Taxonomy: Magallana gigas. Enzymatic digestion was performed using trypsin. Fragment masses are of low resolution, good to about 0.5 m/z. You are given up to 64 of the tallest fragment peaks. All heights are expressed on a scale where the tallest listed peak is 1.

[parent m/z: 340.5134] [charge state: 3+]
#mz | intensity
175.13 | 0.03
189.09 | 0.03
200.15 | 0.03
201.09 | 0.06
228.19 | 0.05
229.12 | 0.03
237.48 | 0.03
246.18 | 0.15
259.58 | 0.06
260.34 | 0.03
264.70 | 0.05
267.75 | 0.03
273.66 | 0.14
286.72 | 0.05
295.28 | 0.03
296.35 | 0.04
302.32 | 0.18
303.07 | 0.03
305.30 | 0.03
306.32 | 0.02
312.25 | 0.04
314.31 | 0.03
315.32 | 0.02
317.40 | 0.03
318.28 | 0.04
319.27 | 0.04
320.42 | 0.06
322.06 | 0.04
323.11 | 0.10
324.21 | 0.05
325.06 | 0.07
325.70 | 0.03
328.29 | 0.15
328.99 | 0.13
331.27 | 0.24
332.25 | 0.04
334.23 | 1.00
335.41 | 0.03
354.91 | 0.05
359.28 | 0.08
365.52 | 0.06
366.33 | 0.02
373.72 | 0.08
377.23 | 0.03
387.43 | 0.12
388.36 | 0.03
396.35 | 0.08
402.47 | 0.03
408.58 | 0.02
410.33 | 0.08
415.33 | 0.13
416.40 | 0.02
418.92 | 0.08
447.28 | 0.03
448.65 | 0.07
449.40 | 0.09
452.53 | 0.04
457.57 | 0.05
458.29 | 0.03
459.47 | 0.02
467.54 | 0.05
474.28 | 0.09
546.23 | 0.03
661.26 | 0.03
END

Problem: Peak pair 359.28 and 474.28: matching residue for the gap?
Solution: That is a gap of 115.00, so it matches aspartate (D) (residue mass 115.03).

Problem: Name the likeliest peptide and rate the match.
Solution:
1. ELDTSDLVK [98%]

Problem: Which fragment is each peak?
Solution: 334.23 [prec-H2O^3+], 331.27 [b6^2+], 246.18 [y2], 273.66 [b5^2+], 474.28 [y4], 359.28 [y3], 546.23 [b5], 661.26 [b6]

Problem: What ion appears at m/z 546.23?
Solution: The signal at m/z 546.23 corresponds to b5, namely the first 5 residues (ELDTS), charge 1+.

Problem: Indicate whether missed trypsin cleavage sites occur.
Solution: None.